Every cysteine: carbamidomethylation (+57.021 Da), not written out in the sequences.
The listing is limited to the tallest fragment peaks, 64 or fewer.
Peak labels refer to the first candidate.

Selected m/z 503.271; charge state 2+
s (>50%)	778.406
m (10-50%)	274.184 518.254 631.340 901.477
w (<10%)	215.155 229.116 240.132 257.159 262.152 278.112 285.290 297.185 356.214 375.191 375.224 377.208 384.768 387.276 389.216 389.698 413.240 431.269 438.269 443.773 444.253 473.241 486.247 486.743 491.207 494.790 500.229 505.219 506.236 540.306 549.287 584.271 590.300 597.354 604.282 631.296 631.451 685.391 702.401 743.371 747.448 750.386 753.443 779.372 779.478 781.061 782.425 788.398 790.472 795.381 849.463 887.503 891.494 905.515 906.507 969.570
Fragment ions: 274.18 [y2 +VR], 389.22 [y3 +D], 518.25 [y4 +E], 631.34 [y5 +I], 778.41 [y6 +F], 891.49 [y7 +I], 257.16 [y2-17]
Best candidate: NIFIEDVR (very strong, 99%)
Formula: C45H72N12O14 | Calculated mass: 1004.5291 Da | Bond coverage: 6 of 7 | Species: Caulobacter vibrioides | Observed mass: 1004.527 Da | Stretches of unproven order: V7-R8

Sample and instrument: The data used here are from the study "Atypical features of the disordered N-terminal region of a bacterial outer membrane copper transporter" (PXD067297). The sample was obtained from Caulobacter vibrioides NA1000. Sample details: strain: NA1000; medium: PYE. Protein digestion was performed with trypsin. Measured on timsTOF Pro.